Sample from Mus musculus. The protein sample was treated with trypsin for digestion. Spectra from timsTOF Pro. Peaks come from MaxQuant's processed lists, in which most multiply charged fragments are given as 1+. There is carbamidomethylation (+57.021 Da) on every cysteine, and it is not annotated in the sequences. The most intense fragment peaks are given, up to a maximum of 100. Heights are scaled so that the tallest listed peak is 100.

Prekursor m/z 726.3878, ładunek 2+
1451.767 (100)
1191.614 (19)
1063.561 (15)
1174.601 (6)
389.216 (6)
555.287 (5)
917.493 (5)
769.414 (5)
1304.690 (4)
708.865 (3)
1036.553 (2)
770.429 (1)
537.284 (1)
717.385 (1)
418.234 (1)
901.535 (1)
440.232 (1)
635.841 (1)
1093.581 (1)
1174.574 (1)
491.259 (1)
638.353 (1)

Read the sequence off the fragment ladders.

The precursor ion at m/z 726.3878 carries charge 2+, so its neutral mass is 1450.761 Da.

The y series goes from the C-terminus, and its starting value is water plus a proton (19.018):
y(n) 418.234: +399.216 = residues left unassigned
y(n) 555.287: +137.053 = H
y(n) 769.414: +214.127 = possibly L/I + T (order not shown)
y(n) 1063.561: +294.147 = a gap consistent with F + F
y(n) 1191.614: +128.053 = Q
y(n) 1304.690: +113.076 = L/I
Remaining mass between the last y ion and MH+: 147.08 = F

These steps get as far as FLQ{294.147}{214.127}H{399.216}, leaving the gaps open. L is written for L/I.

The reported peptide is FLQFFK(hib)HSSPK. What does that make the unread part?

294.147: FF, 294.137 by calculation
214.127: K(hib), 214.132 by calculation
399.216: SSPK, 399.212 by calculation
Its calculated mass is 1450.761 Da, and the precursor gives 1450.761.

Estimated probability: 0.90
Fragment assignments: {"y4": 418.23, "y5": 555.29, "y6": 769.41, "y8": 1063.56, "y9": 1191.61, "y10": 1304.69, "b3": 389.22, "y5-18": 537.28, "y9-17": 1174.60, "p-18^2+": 717.39, "p": 1451.77}